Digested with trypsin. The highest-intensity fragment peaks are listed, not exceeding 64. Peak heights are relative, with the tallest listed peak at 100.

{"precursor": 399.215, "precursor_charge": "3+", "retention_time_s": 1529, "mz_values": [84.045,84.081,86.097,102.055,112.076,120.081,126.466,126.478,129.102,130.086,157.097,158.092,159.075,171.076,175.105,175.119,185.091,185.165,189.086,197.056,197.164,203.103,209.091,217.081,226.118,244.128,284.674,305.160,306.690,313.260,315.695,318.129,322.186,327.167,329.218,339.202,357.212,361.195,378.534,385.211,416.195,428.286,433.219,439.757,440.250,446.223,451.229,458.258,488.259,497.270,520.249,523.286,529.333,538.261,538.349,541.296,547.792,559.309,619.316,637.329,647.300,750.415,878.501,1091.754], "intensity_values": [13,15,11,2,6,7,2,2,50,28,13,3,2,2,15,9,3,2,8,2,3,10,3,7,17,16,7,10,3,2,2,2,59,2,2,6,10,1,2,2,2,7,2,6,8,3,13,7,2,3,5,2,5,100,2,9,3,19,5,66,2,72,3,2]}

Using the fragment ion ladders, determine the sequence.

The precursor sits at m/z 399.215 with charge 3+, so the neutral mass is 1194.623 Da.

y ladder, read from the C-terminal end, beginning with water plus a proton (19.018):
y1 175.119: +156.101 = R
y2 322.186: +147.067 = F
y3 451.229: +129.043 = E
y4 538.261: +87.032 = S
y5 637.329: +99.068 = V
y6 750.415: +113.086 = L/I
y7 878.501: +128.086 = K
MH+ exceeds the last y ion by 317.13, corresponding to maybe M + W; order not shown

b-ion series, N-terminus onward, starting at 1.007 (a proton):
b2 203.103: +202.096 = maybe A + M, or T + T; order not shown
b3 318.129: +115.026 = D
b4 446.223: +128.094 = K
b5 559.309: +113.086 = L/I

These steps get as far as [202.096]DKLVSEFR, leaving the gaps open. L = Leu or Ile.

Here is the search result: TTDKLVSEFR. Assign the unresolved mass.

Gap 202.096 -> TT (202.095)
Whole peptide: calculated 1194.624 Da, measured 1194.623.

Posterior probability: 99%
Annotation: 538.261: y4; 750.415: y6; 637.329: y5; 322.186: y2; 559.309: b5; 226.118: y3++; 244.128: internal-DK; 175.105: a2; 84.081: imm K-NH3; 451.229: y3; 84.045: imm E-H2O; 86.097: imm L/I; 203.103: b2; 357.212: internal-DKL; 305.160: y2-NH3; 541.296: b5-H2O; 175.119: y1; 189.086: internal-TD-CO; 217.081: internal-TD; 120.081: imm F; 458.258: internal-TDKL; 428.286: internal-KLVS; 439.757: y7++; 619.316: y5-H2O; 520.249: y4-H2O; 446.223: b4; 497.270: y8++; 878.501: y7; 158.092: y1-NH3; 547.792: y9++; 185.091: b2-H2O; 433.219: y3-H2O; 102.055: imm E; 318.129: b3